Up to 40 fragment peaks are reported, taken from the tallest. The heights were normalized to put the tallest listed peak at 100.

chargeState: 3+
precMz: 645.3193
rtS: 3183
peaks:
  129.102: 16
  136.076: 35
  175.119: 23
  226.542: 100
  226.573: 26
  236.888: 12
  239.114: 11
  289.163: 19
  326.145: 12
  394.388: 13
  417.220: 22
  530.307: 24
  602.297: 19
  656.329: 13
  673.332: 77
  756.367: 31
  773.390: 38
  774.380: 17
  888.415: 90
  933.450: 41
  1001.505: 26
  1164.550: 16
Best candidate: THSIYAPYIDQDLQNR [high]
Mods: none; Calculated mass: 1932.9330 Da; Mass error: +1.6 ppm; Intensity explained: 71%; Backbone bonds with an ion: 12 of 15; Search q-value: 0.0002; Observed mass: 1932.936 Da
Identified fragments: y1 175.119, y2 289.163, y3 417.220, y4 530.307, y6 773.390, y7 888.415, y8 1001.505, y9 1164.550, b2 239.114, b3 326.145, b5 602.297, b6 673.332, b8 933.450, y6-NH3 756.367, Imm-Y 136.076

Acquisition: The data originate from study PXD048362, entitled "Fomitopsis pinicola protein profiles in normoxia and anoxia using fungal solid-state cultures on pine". The sample originates from Fomitopsis pinicola. Enzyme used for proteolysis: trypsin. Data were collected on Orbitrap Exploris 480.